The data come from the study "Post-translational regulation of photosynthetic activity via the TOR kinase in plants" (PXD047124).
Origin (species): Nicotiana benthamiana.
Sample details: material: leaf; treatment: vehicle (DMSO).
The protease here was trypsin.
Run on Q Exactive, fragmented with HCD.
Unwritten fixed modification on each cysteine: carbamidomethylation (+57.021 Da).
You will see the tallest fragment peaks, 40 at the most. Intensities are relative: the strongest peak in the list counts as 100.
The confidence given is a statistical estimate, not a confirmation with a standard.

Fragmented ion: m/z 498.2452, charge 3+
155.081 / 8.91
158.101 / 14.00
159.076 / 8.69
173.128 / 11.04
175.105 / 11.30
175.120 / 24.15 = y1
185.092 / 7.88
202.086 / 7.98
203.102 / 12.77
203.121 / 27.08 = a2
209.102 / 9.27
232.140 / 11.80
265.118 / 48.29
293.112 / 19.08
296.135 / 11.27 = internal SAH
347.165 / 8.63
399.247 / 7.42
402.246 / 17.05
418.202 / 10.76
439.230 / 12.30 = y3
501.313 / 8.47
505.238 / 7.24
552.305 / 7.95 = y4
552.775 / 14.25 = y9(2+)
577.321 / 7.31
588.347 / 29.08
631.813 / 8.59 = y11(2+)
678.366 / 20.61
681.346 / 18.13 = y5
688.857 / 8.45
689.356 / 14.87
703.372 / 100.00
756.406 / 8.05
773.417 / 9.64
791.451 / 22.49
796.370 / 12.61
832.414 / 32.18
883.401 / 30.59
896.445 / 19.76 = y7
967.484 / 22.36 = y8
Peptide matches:
1. MVSAHASQQ(+0.98)IYTR (weak, 55%)
2. MVSAHASQ(+0.98)QIYTR (weak, 40%)
Too few site-determining ions to place the modification firmly.
Precursor neutral mass: 1491.714 Da